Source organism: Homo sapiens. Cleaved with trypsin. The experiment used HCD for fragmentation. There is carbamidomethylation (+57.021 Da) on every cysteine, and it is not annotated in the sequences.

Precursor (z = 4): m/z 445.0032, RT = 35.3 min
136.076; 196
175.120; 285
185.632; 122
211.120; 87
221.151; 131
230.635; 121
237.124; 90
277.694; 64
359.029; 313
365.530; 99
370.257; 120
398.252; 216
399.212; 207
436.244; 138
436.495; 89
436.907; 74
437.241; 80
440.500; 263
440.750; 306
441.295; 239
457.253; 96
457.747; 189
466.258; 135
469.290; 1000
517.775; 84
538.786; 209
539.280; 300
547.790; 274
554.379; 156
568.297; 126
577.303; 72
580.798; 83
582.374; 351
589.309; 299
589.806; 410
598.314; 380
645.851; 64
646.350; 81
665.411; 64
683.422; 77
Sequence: ARGLALTYSLRDRER, 99%
PTMs: none | Precursor error: +4.6 ppm | Bonds covered: 7 of 14 | Source protein: Villin-like protein (VILL, O15195) | Protein positions: 186-200 | Measured neutral mass: 1775.984 Da | Residues whose order the peaks leave open: A1-L4, S9-D12, R13-E14
Fragment annotation: 136.076 -> imm Y, 175.120 -> y1+, 211.120 -> b2-NH3+, 230.635 -> y3++, 365.530 -> y8+++, 370.257 -> a4+, 398.252 -> b4+, 399.212 -> y9+++, 436.907 -> y10+++, 437.241 -> y10+++ isotope, 440.500 -> precursor-H2O++++, 440.750 -> precursor-NH3++++, 441.295 -> a5+, 457.253 -> y7-H2O++, 457.747 -> y7-NH3++, 466.258 -> y7++, 469.290 -> b5+, 538.786 -> y8-H2O++, 539.280 -> y8-NH3++, 547.790 -> y8++, 554.379 -> a6+, 582.374 -> b6+, 589.309 -> y9-H2O++, 589.806 -> y9-NH3++, 598.314 -> y9++, 645.851 -> y10-H2O++, 646.350 -> y10-NH3++, 665.411 -> b7-H2O+, 683.422 -> b7+